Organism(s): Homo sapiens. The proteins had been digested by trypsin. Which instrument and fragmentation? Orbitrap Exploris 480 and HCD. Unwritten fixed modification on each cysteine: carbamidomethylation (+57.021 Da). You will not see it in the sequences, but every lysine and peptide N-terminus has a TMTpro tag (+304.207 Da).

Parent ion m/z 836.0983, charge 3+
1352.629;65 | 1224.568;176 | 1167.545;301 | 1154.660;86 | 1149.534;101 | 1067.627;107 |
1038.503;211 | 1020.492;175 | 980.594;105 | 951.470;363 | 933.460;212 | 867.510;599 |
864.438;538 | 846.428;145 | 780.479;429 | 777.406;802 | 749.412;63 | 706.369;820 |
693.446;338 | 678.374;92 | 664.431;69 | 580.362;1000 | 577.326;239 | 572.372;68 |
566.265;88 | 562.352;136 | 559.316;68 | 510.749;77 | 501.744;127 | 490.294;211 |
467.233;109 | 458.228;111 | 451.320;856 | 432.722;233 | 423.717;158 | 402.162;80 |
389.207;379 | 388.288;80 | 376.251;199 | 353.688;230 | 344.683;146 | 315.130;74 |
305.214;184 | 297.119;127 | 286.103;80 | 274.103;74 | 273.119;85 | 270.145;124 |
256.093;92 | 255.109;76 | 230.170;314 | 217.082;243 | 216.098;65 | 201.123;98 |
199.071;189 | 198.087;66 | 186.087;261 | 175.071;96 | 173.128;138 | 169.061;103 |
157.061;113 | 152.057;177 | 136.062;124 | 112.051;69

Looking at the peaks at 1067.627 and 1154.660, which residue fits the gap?
Measured gap 87.033 versus residue mass 87.032: a match to serine (S).

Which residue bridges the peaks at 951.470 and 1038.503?
It works out to 87.033, which fits serine (S) (residue mass 87.032).

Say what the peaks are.
157.061 = SS-H2O internal, 173.128 = SL-CO internal, 175.071 = SS internal, 186.087 = GQ internal, 198.087 = QS-H2O internal, 199.071 = SE-H2O internal, 201.123 = SL internal, 216.098 = QS internal, 217.082 = SE internal, 255.109 = GQS-H2O internal, 256.093 = SEG-H2O internal, 273.119 = GQS internal, 274.103 = SEG internal, 297.119 = EGQ-H2O internal, 305.214 = cleaved tag, 315.130 = EGQ internal, 376.251 = b1, 402.162 = NSEA internal, 451.320 = y1, 490.294 = b2, 559.316 = b3-H2O, 562.352 = y2-H2O, 577.326 = b3, 580.362 = y2, 678.374 = a4, 693.446 = y3, 706.369 = b4, 749.412 = a5, 777.406 = b5, 780.479 = y4, 846.428 = b6-H2O, 864.438 = b6, 867.510 = y5, 933.460 = b7-H2O, 951.470 = b7, 980.594 = y6, 1020.492 = b8-H2O, 1038.503 = b8, 1067.627 = y7, 1149.534 = b9-H2O, 1154.660 = y8, 1167.545 = b9, 1224.568 = b10, 1352.629 = b11

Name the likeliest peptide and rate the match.
1) ANSEASSSEGQSSLSSLEK	very high

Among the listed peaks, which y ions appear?
y1, y2, y3, y4, y5, y6, y7 and y8.

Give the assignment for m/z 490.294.
You are looking at b2 at m/z 490.294, which corresponds to the first 2 residues (AN), charge 1+.

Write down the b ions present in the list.
b1, b2, b3, b4, b5, b6, b7, b8, b9, b10 and b11.